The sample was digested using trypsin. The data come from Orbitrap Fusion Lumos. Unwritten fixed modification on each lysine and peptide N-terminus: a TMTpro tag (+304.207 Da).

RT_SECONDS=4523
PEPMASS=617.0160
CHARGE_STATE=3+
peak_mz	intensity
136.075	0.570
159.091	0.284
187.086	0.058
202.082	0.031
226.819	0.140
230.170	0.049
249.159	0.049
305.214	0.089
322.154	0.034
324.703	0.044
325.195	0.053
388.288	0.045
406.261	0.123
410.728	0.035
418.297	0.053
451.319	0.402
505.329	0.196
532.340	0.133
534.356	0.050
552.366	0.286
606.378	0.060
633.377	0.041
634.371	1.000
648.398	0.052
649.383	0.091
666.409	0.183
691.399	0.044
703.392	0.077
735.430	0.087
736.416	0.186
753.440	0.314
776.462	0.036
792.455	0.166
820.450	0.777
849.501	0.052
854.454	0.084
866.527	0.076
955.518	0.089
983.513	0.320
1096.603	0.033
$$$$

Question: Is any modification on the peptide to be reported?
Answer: The answer is no.

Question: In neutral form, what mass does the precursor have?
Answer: Mass (neutral) 1848.026 Da, computed as (m/z − 1.00728) × 3.

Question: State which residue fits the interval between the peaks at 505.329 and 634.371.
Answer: The gap equals 129.042 and corresponds to glutamate (E), which has a residue mass of 129.043.

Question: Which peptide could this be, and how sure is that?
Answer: TVEWYLSNTK - confident

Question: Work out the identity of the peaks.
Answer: y1 = 451.32 | y2 = 552.37 | y3 = 666.41 | y4 = 753.44 | y5 = 866.53 | b1 = 406.26 | b2 = 505.33 | b3 = 634.37 | b4 = 820.45 | b5 = 983.51 | b6 = 1096.60 | y2-18 = 534.36 | y3-18 = 648.40 | y3-17 = 649.38 | y3-18^2 = 324.70 | y3-17^2 = 325.20 | y4-18 = 735.43 | y4-17 = 736.42 | y5-17 = 849.50 | a3 = 606.38 | a4 = 792.46 | a5 = 955.52 | int(SN) = 202.08 | imm(Y) = 136.08 | imm(W) = 159.09 | whole tag = 305.21

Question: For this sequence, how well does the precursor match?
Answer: Compared with the calculated m/z (617.0166), the error amounts to -0.9 ppm.